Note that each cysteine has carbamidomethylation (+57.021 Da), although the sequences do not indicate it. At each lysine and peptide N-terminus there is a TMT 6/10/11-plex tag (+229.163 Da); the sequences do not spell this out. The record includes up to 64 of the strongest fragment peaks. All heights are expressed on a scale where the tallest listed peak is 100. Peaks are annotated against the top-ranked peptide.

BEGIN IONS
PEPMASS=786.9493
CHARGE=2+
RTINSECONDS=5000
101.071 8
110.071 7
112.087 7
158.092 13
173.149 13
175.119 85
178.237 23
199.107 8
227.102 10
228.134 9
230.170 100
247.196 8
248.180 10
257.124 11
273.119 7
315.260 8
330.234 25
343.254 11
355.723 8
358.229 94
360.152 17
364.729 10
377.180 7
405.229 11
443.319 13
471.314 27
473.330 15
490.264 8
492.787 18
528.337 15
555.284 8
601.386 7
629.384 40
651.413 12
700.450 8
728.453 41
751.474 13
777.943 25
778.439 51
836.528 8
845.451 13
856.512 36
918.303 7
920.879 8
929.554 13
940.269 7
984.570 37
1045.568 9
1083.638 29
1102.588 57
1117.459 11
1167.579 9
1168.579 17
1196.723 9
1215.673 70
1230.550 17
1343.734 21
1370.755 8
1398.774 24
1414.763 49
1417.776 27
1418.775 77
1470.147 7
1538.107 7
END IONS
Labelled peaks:
imm. Q: 101.071
imm. R-NH3: 112.087
y(1)-NH3: 158.092
y(1): 175.119
int(VQ): 228.134
cleaved tag: 230.170
int(QQ): 257.124
y(2)-NH3: 273.119
a(1): 330.234
b(1): 358.229
y(3)-NH3: 360.152
y(3): 377.180
a(2): 443.319
b(2): 471.314
y(4): 490.264
b(3): 528.337
a(4): 601.386
b(4): 629.384
b(5): 728.453
parent-H2O 2+: 777.943
parent-NH3 2+: 778.439
y(7): 845.451
b(6): 856.512
b(7): 984.570
y(9): 1045.568
b(8): 1083.638
y(10): 1102.588
b(9): 1196.723
y(11): 1215.673
b(11): 1398.774
Best candidate: QLGTVQQVISDR
Conf.: 99%
Other contenders: n/a
Mods: only the fixed ones; Molecular formula: C64[13C]4H118N19[15N]O22; Calculated monoisotopic mass: 1571.8834 Da; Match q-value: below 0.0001; Organism: Felis catus

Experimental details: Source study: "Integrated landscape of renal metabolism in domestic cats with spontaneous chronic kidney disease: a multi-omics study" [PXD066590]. The biological material was derived from Felis catus. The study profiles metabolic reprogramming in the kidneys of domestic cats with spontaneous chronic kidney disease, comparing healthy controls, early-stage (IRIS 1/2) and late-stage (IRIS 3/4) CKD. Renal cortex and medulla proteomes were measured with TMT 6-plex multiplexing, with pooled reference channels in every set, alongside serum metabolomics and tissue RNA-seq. Sample details: material: kidney cortex. Proteolytic enzyme: trypsin. Spectra from Orbitrap Fusion Lumos.